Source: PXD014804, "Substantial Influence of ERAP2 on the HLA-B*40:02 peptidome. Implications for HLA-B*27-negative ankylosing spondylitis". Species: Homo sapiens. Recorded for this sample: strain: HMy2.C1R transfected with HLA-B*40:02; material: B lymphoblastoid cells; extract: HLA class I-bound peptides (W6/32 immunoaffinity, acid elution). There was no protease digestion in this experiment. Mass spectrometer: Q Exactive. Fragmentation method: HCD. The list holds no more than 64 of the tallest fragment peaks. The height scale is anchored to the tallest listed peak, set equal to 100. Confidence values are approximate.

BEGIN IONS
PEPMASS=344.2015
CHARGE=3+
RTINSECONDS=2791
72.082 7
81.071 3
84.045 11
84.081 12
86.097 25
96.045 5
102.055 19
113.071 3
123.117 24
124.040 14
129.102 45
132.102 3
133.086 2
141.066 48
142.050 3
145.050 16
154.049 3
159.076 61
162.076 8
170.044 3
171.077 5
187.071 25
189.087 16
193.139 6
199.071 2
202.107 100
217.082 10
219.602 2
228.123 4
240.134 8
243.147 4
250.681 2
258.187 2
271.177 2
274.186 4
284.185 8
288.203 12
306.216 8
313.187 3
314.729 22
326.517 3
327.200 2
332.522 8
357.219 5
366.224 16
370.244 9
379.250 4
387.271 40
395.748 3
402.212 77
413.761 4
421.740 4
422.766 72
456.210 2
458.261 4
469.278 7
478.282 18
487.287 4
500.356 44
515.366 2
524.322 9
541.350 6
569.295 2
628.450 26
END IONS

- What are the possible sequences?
  GESEKLVRL (secure)

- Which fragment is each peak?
  422.766 (y(7)++), 159.076 (a(2)), 500.356 (y(4)), 387.271 (y(3)), 628.450 (y(5)), 86.097 (Imm-L/I), 187.071 (b(2)), 314.729 (y(5)++), 102.055 (Imm-E), 478.282 (y(8)-H2O++), 189.087 (internal-ES-CO), 288.203 (y(2)), 84.081 (Imm-K-NH3), 84.045 (Imm-E-H2O), 217.082 (internal-ES), 370.244 (y(3)-NH3), 306.216 (y(5)-NH3++), 72.082 (Imm-V), 458.261 (internal-SEKL), 487.287 (y(8)++), 379.250 (y(6)++), 413.761 (y(7)-H2O++), 132.102 (y(1)), 271.177 (y(2)-NH3), 199.071 (internal-ES-H2O), 250.681 (y(4)++)

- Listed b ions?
  b2.

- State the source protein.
  Katanin p60 ATPase-containing subunit A-like 1 (KATNAL1, Q9BW62), residues 283 to 291; the same sequence is also encoded elsewhere (other genes: 1).

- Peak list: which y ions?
  y1, y2, y3, y4, y5, y6, y7 and y8.

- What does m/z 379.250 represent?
  m/z 379.250 is identified as y(6)++, representing the last 6 residues (EKLVRL), charge 2+.